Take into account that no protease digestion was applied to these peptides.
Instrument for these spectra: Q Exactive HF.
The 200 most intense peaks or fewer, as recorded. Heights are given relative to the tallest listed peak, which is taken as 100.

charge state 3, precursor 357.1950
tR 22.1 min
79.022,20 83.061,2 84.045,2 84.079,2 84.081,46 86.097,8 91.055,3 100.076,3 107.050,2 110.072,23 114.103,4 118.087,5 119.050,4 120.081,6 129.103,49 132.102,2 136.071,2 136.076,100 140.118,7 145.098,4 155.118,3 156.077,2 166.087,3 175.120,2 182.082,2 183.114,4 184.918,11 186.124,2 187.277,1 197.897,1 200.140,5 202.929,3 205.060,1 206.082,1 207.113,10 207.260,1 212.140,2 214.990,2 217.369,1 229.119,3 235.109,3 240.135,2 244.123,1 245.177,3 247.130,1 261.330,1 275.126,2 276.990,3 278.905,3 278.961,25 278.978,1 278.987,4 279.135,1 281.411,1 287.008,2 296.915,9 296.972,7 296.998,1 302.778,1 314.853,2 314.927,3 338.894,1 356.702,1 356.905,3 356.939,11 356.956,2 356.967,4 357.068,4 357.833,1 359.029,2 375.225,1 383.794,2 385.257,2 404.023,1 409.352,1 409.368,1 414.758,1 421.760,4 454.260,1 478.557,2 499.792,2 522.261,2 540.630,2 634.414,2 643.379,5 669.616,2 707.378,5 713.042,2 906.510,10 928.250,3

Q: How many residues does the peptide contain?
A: It has 9 residues.

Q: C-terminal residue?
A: The residue is valine (V).

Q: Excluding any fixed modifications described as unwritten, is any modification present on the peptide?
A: Yes. Modification entry: oxidation on M6.

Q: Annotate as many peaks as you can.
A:
118.087: y1
247.130: y2
375.225: y3
522.261: y4
707.378: y6
906.510: y8
235.109: b2
100.076: y1-H2O
229.119: y2-H2O
643.379: y6-CH4SO
207.113: a2
385.257: internal-AKGK
84.045: E-H2O immonium
84.081: K-NH3 immonium
136.076: Y immonium

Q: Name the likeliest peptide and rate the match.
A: {"YAKGKM(ox)KEV": "secure"}

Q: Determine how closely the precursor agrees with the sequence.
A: Compared with the calculated m/z (357.1952), the error amounts to -0.6 ppm.

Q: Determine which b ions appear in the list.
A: b2.